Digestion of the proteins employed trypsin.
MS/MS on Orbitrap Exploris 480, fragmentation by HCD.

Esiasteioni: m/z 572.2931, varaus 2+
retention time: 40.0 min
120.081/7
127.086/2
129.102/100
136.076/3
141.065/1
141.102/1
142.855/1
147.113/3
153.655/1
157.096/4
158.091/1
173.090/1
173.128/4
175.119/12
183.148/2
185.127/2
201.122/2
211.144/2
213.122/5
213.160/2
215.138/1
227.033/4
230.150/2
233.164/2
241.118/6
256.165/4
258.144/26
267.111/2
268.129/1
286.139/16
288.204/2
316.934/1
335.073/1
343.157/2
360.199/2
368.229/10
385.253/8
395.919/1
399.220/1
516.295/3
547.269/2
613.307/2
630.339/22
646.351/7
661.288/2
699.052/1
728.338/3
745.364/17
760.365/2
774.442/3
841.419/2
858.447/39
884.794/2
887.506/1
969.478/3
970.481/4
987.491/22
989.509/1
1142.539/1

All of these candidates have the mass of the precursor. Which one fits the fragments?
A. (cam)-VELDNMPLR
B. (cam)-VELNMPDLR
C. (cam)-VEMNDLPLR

A, sequence (cam)-VELDNMPLR.

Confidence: very likely, 85%
What each peak is: 175.119 -> y1 | 288.204 -> y2 | 385.253 -> y3 | 516.295 -> y4 | 630.339 -> y5 | 745.364 -> y6 | 858.447 -> y7 | 987.491 -> y8 | 157.096 -> b1 | 286.139 -> b2 | 399.220 -> b3 | 969.478 -> b8 | 158.091 -> y1-NH3 | 368.229 -> y3-NH3 | 613.307 -> y5-NH3 | 728.338 -> y6-NH3 | 841.419 -> y7-NH3 | 268.129 -> b2-H2O | 129.102 -> a1 | 258.144 -> a2 | 183.148 -> internal-PL-CO | 211.144 -> internal-PL | 970.481 -> b8 13C